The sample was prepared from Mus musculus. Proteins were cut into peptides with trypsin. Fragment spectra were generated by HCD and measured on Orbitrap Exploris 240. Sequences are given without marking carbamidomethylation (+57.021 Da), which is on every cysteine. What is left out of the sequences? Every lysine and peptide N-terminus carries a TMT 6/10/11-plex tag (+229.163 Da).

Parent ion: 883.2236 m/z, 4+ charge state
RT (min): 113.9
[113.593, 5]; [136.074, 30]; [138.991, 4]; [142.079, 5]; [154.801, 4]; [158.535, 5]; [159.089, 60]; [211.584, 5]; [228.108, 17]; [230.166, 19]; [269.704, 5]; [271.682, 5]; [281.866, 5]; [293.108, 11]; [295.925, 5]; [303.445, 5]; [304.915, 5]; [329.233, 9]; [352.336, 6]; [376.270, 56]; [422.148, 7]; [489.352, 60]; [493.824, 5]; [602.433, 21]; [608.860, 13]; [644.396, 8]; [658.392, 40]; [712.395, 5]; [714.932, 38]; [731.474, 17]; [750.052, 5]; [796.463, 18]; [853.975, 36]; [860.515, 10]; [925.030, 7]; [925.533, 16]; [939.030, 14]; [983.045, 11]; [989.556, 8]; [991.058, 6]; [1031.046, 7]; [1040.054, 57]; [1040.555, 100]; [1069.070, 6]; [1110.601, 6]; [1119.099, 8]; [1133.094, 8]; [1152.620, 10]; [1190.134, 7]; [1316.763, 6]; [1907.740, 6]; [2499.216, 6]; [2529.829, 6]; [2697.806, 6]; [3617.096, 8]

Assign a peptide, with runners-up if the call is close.
1. VVSTGKEGVIYN[+0.9840]GLSDWLYEEEILK (98%)

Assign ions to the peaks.
1040.555 b16 2+ M+1
159.089 immonium W
489.352 y2
1040.054 b16 2+
376.270 y1
658.392 b9 2+
714.932 b10 2+
853.975 b12 2+
136.074 immonium Y
602.433 y3
230.166 whole tag
796.463 b11 2+
731.474 y4
939.030 b14 2+
608.860 b8 2+
293.108 internal YE
860.515 y5
1152.620 y7
329.233 b1
989.556 y6
1133.094 b17 2+
1031.046 b16-H2O 2+
422.148 internal YEE

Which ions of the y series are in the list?
y1, y2, y3, y4, y5, y6 and y7.

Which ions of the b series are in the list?
b1, b8, b9, b10, b11, b12, b14, b16 and b17.